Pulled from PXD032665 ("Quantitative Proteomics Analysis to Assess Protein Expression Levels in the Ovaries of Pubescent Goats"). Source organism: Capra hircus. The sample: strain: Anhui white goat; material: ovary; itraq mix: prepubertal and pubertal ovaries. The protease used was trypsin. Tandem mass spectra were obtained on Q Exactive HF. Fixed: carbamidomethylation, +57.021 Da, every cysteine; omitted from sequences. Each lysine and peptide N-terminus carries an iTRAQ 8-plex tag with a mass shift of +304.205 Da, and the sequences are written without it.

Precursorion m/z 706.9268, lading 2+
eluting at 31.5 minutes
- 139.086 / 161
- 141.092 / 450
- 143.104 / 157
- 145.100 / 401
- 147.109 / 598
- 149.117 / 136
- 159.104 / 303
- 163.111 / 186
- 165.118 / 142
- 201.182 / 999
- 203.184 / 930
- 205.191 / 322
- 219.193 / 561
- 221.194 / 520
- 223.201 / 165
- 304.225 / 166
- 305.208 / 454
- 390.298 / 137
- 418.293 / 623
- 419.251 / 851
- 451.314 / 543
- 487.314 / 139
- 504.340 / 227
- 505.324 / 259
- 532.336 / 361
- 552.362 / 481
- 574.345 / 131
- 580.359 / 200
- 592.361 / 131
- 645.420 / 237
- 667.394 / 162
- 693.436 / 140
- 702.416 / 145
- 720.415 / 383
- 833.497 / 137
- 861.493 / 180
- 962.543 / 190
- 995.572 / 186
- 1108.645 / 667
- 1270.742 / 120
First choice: LSSQIEK
Estimated confidence: 99%
Modifications: only the fixed ones; Calculated mass: 1411.8496 Da; Mass error: -7.5 ppm; Observed mass: 1411.839 Da; Order taken from the database: none
Fragment annotation:
* 305.208 = cleaved tag
* 390.298 = a1
* 418.293 = b1
* 451.314 = y1
* 487.314 = b2-H2O
* 505.324 = b2
* 574.345 = b3-H2O
* 580.359 = y2
* 592.361 = b3
* 693.436 = y3
* 702.416 = b4-H2O
* 720.415 = b4
* 833.497 = b5
* 962.543 = b6
* 995.572 = y6